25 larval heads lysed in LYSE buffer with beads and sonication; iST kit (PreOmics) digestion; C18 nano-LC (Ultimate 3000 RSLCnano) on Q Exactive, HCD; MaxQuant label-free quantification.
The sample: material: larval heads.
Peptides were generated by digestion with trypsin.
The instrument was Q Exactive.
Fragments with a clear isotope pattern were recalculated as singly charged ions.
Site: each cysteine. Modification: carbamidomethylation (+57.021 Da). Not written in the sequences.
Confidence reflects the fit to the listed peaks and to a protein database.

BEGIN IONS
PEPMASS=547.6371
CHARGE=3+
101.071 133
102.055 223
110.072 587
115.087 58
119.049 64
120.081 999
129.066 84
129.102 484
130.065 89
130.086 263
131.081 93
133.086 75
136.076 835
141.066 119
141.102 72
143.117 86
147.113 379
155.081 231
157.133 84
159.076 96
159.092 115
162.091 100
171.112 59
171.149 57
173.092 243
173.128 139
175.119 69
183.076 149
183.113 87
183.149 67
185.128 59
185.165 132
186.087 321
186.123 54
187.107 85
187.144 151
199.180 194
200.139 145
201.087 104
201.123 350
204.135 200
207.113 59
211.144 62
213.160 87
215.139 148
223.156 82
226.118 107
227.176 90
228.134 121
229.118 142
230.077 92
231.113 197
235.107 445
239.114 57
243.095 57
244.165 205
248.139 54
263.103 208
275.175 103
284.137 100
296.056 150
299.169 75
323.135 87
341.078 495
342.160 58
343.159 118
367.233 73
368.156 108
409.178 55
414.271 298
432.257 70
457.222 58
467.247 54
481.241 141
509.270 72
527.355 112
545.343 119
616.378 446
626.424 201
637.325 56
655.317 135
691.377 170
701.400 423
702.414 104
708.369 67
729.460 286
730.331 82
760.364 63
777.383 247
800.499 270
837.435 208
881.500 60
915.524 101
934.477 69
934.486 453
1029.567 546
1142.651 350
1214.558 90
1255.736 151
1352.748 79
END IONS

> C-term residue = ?
Lysine [K].

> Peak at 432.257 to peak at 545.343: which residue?
The residue mass of leucine or isoleucine (L/I) is 113.084, which matches the gap of 113.086.

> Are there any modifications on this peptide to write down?
None to report.

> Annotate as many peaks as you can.
m/z 1029.567: y9
m/z 129.102: y1-H2O
m/z 616.378: y5
m/z 147.113: y1
m/z 1142.651: y10
m/z 729.460: y6
m/z 800.499: y7
m/z 130.086: y1-NH3
m/z 173.092: a2
m/z 102.055: a1
m/z 1255.736: y11
m/z 183.076: b2-H2O
m/z 481.241: b5-H2O
m/z 545.343: y4
m/z 343.159: LND internal
m/z 368.156: b4-H2O
m/z 201.087: b2
m/z 915.524: y8
m/z 1352.748: y12-NH3
m/z 299.169: ANL internal
m/z 432.257: y3
m/z 708.369: b7-H2O

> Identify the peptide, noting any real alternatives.
#1 EAANLLNDALAIREK [0.99]

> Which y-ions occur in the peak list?
y1, y3, y4, y5, y6, y7, y8, y9, y10 and y11.

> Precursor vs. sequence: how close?
theoretical_mz=547.6371; error=+0.1 ppm.

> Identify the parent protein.
Kinesin light chain (klc1a, A0A8M2B3J0), residues 278 to 292.